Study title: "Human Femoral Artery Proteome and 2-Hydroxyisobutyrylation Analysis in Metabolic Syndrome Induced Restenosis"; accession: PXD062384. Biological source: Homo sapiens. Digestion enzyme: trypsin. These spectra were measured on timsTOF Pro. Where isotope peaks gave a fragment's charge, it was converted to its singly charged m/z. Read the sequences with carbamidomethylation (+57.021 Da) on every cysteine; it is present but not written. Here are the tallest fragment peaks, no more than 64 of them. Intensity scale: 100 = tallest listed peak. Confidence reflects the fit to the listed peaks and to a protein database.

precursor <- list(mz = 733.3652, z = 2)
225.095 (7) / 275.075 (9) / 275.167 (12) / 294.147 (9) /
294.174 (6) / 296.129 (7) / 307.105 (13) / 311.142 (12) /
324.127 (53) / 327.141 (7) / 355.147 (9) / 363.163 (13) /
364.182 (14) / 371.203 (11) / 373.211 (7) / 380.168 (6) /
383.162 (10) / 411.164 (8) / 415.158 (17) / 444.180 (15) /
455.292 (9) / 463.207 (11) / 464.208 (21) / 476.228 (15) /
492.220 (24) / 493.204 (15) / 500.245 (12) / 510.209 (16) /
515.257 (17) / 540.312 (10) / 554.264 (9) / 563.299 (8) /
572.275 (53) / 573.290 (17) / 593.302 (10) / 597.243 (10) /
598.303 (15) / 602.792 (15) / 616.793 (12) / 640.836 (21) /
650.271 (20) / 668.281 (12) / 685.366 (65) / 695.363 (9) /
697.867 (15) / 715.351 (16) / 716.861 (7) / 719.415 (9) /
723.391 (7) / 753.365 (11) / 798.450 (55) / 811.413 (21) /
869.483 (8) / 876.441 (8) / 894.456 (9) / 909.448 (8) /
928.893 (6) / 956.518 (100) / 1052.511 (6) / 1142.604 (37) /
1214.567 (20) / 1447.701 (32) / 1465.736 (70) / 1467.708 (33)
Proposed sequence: AN[+0.9840]HWSAIIGGSHSK
ID confidence: 90%
Modified residues: deamidation on N2
Error: +3.3 ppm
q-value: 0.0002
Organism: Homo sapiens
Neutral mass: 1464.716 Da
Matched peaks:
371.203	y3 +HSK
515.257	y5 +GS
572.275	y6 +G
685.366	y7 +I
798.450	y8 +I
869.483	y9 +A
956.518	y10 +S
1142.604	y11 +W
324.127	b3 +AN[+0.9840]H
510.209	b4 +W
597.243	b5 +S
668.281	b6 +A
894.456	b8 +II
616.793	b12 2+
554.264	y6-H2O
563.299	y11-NH3 2+
307.105	b3-NH3
650.271	b6-H2O
876.441	b8-H2O
1214.567	b12-H2O